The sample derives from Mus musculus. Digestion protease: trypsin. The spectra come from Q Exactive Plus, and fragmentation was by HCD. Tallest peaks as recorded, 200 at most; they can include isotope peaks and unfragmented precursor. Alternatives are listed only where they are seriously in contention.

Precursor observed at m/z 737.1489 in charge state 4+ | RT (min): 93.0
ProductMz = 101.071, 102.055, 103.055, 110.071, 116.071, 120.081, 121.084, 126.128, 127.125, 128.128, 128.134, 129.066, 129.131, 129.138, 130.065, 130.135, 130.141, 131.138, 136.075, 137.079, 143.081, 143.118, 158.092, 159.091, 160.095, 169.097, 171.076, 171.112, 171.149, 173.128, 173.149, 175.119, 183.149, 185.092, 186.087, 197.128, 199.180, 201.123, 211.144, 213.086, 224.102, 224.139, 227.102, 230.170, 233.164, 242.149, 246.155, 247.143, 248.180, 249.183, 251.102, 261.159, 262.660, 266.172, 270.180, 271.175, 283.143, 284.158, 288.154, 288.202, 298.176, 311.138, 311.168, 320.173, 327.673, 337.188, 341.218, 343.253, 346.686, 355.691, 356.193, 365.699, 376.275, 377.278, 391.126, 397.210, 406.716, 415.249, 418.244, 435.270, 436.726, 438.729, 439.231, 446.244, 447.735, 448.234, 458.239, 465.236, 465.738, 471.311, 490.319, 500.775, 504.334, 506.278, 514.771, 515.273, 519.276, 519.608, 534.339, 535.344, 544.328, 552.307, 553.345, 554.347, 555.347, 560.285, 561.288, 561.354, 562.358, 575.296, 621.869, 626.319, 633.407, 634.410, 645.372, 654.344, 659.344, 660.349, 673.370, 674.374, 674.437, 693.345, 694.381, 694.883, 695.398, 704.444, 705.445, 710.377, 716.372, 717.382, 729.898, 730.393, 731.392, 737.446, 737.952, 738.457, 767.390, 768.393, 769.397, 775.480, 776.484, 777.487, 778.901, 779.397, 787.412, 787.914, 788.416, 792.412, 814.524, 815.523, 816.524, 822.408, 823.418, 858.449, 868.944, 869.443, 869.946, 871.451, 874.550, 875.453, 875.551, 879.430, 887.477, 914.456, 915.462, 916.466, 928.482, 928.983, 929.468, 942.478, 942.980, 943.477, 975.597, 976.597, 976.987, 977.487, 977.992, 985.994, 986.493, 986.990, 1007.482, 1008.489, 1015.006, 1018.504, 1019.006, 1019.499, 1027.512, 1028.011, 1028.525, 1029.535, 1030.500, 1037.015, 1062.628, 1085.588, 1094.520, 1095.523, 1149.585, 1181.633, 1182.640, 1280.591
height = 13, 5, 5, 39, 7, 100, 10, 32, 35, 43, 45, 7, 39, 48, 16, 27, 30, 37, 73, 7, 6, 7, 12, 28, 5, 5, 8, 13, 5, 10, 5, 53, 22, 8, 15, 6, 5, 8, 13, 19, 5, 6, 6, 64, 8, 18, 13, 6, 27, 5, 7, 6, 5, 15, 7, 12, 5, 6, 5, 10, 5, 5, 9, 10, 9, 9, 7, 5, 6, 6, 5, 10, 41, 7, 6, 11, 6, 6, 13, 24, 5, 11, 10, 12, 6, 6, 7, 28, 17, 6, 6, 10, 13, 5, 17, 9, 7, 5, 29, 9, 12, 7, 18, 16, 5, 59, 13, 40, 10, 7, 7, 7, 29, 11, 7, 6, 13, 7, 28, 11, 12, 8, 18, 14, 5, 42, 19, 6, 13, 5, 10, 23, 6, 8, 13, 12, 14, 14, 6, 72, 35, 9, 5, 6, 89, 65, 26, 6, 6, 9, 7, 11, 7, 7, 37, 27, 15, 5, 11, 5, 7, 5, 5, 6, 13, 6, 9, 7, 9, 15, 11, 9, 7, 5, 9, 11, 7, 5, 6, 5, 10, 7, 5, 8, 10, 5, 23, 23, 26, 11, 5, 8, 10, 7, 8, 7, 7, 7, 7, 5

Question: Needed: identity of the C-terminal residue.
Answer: R = arginine.

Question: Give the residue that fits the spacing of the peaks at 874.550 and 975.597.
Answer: Gap 101.047: threonine (T), residue mass 101.048.

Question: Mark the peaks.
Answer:
y1 +R 175.119
y2 +L 288.202
y3 +F 435.270
y4 +V 534.339
y5 +V 633.407
y6 +A 704.444
y7 +A 775.480
y8 +V 874.550
y9 +T 975.597
y10 +S 1062.628
b2 +(+229.16)-SE 446.244
b3 +N 560.285
b4 +L 673.370
b5 +G 730.393
b6 +Q 858.449
b8 +GD 1030.500
b9^2 +K(+229.16) 694.381
b10^2 +A 729.898
b11^2 +D 787.412
b12^2 +Y 868.944
b13^2 +F 942.478
b14^2 +S 985.994
y1-17 158.092
y2-17 271.175
b11-17^2 778.901
b14-18^2 976.987
b15-18^2 1027.512
a2 418.244
a4 645.372
int(AA) 143.081
int(LG-28) 143.118
int(LG) 171.112
int(TV-28) 173.128
int(GQ) 186.087
int(TV) 201.123
int(FL-28) 233.164
int(VAA) 242.149
int(VF) 247.143
int(FL) 261.159
int(AVV) 270.180
int(YF-28) 283.143
int(STV) 288.154
int(YF) 311.138
int(VAAV) 341.218
int(LGQG) 356.193
int(DK(+229.16)A) 544.328
Q immonium 101.071
E immonium 102.055
F immonium 120.081
Y immonium 136.075
cleaved tag 230.170
reporter 126.128
reporter 127.125
reporter 128.128
reporter 128.134
reporter 129.131
reporter 129.138
reporter 130.135
reporter 130.141
reporter 131.138
F immonium isotope 121.084
Y immonium isotope 137.079
y4 isotope 535.344
b3 isotope 561.288
y5 isotope 634.410
b4 isotope 674.374
b9^2 isotope 694.883
y6 isotope 705.445
b5 isotope 731.392
y7 isotope 776.484
y7 2nd isotope 777.487
b11-17^2 isotope 779.397
b11^2 isotope 787.914
b11^2 2nd isotope 788.416
b12^2 isotope 869.443
b12^2 2nd isotope 869.946
y8 isotope 875.551
b13^2 isotope 942.980
b13^2 2nd isotope 943.477
y9 isotope 976.597
b14-18^2 isotope 977.487
b14-18^2 2nd isotope 977.992
b14^2 isotope 986.493
b14^2 2nd isotope 986.990
b15-18^2 isotope 1028.011

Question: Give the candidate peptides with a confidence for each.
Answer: (+229.16)-SENLGQGDK(+229.16)ADYFSTVAAVVFLR (0.99)